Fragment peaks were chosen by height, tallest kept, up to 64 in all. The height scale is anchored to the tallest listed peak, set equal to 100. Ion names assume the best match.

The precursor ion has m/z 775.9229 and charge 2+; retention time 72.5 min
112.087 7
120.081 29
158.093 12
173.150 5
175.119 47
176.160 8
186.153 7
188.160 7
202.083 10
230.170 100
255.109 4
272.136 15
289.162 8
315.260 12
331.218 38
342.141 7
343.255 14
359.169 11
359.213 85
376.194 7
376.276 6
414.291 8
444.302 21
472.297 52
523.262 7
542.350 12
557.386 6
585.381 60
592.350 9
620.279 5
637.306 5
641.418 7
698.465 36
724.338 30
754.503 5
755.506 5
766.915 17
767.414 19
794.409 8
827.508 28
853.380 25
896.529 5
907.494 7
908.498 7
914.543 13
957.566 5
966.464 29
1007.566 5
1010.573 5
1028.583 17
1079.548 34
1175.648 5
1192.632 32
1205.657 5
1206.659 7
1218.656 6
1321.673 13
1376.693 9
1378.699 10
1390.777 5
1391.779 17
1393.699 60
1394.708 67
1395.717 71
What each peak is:
- y1 +R, 175.119
- y2 +N, 289.162
- y3 +S, 376.194
- y4 +F, 523.262
- y5 +N, 637.306
- y6 +S, 724.338
- y7 +E, 853.380
- y8 +I, 966.464
- y9 +L, 1079.548
- y10 +I, 1192.632
- b1 +[TMT6plex]-E, 359.213
- b2 +I, 472.297
- b3 +L, 585.381
- b4 +I, 698.465
- b5 +E, 827.508
- b6 +S, 914.543
- b7 +N, 1028.583
- b8 +F, 1175.648
- y1-NH3, 158.093
- y2-NH3, 272.136
- y3-NH3, 359.169
- y5-NH3, 620.279
- b6-H2O, 896.529
- b7-H2O, 1010.573
- a1, 331.218
- a2, 444.302
- a3, 557.386
- p-H2O++, 766.915
- p-NH3++, 767.414
- int(SN), 202.083
- imm. R-NH3, 112.087
- imm. F, 120.081
- intact tag, 230.170
Match: [TMT6plex]-EILIESNFSNR
Certainty: confident, 99%
Other possibilities: -
Modifications: a TMT 6/10/11-plex tag on the N-terminus | Matched intensity: 66% | Bonds covered: 10 of 10 | Protein match: Pentapeptide repeat (Synpcc7942_0313, Q31RH4) | Position in protein: 43-53 | Organism: Synechococcus elongatus
Another precursor seems to contribute: [TMT6plex]-IAQVLSDSEK[TMT6plex]/2 at m/z 774.46, with y1 376.276, b2 414.291, b3 542.350, y3 592.350, b4 641.418, b5 754.503, y5 794.409, y6 907.494, y9 1205.657

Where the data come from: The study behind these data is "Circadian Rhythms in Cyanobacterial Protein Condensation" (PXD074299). Sample species: Synechococcus elongatus PCC 7942 = FACHB-805. Sample details: strain: PCC 7942; time: dawn; extract: soluble supernatant fraction. Enzymatic digestion was performed using trypsin. Acquisition: HCD on Orbitrap Fusion Lumos.